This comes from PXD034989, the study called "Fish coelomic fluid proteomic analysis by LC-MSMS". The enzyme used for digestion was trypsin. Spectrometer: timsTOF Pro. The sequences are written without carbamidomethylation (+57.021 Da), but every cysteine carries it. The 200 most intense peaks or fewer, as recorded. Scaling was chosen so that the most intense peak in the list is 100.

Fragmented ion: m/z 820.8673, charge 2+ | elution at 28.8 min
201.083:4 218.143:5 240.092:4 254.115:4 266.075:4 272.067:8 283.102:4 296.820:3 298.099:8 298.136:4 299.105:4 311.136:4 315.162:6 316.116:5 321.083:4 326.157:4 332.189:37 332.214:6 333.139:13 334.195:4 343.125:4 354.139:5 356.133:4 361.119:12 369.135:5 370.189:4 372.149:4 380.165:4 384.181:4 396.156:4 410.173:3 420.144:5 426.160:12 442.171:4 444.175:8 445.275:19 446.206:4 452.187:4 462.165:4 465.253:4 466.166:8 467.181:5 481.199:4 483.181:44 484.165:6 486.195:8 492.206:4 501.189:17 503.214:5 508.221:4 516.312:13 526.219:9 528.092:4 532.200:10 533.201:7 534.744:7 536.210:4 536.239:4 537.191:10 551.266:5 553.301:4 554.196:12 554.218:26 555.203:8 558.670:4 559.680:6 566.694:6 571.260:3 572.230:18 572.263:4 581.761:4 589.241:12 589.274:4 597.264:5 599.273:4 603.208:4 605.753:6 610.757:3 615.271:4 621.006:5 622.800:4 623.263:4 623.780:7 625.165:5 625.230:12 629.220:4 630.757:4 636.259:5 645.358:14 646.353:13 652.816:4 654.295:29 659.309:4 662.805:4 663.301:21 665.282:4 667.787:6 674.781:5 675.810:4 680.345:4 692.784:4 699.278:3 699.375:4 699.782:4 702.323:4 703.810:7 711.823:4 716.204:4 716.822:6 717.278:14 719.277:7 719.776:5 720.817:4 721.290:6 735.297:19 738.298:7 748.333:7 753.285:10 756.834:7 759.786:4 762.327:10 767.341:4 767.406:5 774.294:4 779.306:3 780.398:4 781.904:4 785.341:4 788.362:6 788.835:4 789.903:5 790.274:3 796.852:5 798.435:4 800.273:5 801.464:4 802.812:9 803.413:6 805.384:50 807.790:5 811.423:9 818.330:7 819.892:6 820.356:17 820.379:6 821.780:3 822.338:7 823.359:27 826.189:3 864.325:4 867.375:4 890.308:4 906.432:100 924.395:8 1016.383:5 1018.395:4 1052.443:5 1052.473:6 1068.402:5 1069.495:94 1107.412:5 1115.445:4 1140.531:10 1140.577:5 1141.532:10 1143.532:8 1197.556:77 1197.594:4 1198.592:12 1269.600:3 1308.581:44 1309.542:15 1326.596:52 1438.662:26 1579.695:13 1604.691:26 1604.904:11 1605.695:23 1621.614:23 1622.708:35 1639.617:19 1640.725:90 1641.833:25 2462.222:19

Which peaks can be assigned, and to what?
y3 +NAK = 332.189, y4 +I = 445.275, y5 +A = 516.312, y6 +E = 645.358, y7 +C = 805.384, y8 +T = 906.432, y9 +Y = 1069.495, y10 +A = 1140.531, y11 +G = 1197.556, y11^2+ = 599.273, y12^2+ +Q = 663.301, y13^2+ +D = 720.817, b2 +EA = 201.083, b3 +D = 316.116, b4 +Q = 444.175, b5 +G = 501.189, b6 +A = 572.230, b7 +Y = 735.297, b12 = 1309.542, y3-17 = 315.162, y7-17 = 788.362, y9-17 = 1052.473, y12-17 = 1308.581, y12-18^2+ = 654.295, y13-18^2+ = 711.823, b3-18 = 298.099, b4-18 = 426.160, b5-18 = 483.181, b5-17 = 484.165, b6-18 = 554.218, b7-18 = 717.278, b8-18 = 818.330, b10-18 = 1107.412, parent = 1640.725, int CEA = 361.119, int ADQG = 372.149, int TCEA = 462.165, b3-18 13C = 299.105, y10 13C = 1141.532

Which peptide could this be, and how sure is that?
EADQGAYTCEAINAK
Probability correct: 99%